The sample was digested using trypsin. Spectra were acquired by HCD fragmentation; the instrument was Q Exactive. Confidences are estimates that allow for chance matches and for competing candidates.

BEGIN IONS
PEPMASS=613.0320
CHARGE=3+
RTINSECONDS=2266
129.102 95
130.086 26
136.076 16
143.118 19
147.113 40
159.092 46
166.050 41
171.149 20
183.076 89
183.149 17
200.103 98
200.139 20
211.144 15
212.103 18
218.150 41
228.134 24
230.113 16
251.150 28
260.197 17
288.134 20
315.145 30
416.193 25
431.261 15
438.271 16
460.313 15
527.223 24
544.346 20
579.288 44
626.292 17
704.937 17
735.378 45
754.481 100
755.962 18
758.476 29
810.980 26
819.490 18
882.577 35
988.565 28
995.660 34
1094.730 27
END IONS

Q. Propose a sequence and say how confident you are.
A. AQQTWQVIKPILNVAK
Confidence: probable
Lower-ranked matches: none close

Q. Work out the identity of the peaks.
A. 754.481 -> y7, 200.103 -> b2, 129.102 -> y1-H2O, 183.076 -> b2-NH3, 159.092 -> immonium W, 218.150 -> y2, 147.113 -> y1, 882.577 -> y8, 995.660 -> y9, 315.145 -> int(WQ), 1094.730 -> y10, 810.980 -> y14-NH3²⁺, 130.086 -> y1-NH3, 416.193 -> int(QTW), 228.134 -> int(QV), 288.134 -> int(TW), 200.139 -> y2-H2O, 544.346 -> y5, 212.103 -> int(QT-H2O), 819.490 -> y14²⁺, 704.937 -> y12²⁺, 183.149 -> int(PI-CO), 230.113 -> int(QT), 438.271 -> int(PILN), 211.144 -> int(PI), 431.261 -> y4

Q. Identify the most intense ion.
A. That's y7 at m/z 754.481, in other words the last 7 residues (PILNVAK), charge 1+.

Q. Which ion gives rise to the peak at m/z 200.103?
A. m/z 200.103 is identified as b2, representing the first 2 residues (AQ), charge 1+.